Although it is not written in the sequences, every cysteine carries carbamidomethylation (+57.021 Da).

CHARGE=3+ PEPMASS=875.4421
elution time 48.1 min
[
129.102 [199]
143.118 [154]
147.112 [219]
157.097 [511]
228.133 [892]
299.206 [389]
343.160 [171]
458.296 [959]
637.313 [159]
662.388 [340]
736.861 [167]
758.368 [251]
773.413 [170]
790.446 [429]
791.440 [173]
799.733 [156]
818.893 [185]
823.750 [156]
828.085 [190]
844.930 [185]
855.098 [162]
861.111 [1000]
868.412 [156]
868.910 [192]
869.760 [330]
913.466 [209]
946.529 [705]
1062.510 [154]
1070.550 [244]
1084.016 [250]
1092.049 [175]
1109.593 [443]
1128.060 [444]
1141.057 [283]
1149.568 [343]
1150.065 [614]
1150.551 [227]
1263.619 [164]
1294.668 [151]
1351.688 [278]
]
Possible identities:
  VGAVDADK[+43.0058]HHSLGGQYGVQGFPTIK (high)
Modifications: carbamylation on K8
Chemical formula: C116H178N34O36
Theoretical neutral mass: 2623.3143 Da
Error: -3.7 ppm
Matched intensity: 70%
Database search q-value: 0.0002
Organism: Homo sapiens
Fragment annotation:
| m/z | ion |
|---|---|
| 458.30 | y(4)+ |
| 228.13 | b(3)+ |
| 946.53 | y(9)+ |
| 1150.07 | y(21)++ M+1 |
| 157.10 | b(2)+ |
| 1109.59 | y(10)+ |
| 790.45 | y(7)+ |
| 1149.57 | y(21)++ |
| 662.39 | y(6)+ |
| 869.76 | precursor-NH3+++ |
| 1141.06 | y(21)-NH3++ |
| 1351.69 | y(13)+ |
| 758.37 | b(15)++ |
| 1084.02 | b(21)++ |
| 147.11 | y(1)+ |
| 913.47 | y(17)++ |
| 129.10 | a(2)+ |
| 868.91 | b(17)++ M+1 |
| 844.93 | y(16)++ |
| 1092.05 | y(20)++ |
| 343.16 | internal-GAVD |
| 773.41 | y(7)-NH3+ |
| 637.31 | b(12)++ |
| 799.73 | y(22)+++ |
| 868.41 | b(17)++ |
| 1294.67 | y(12)+ |

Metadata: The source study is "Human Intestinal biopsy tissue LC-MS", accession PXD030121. The sample originates from Homo sapiens. Sample details: material: colon biopsy tissue; clinical group: severe ulcerative colitis; treatment: none (no infliximab history). The protein sample was treated with trypsin for digestion. Which instrument and fragmentation? Orbitrap Exploris 480 and HCD.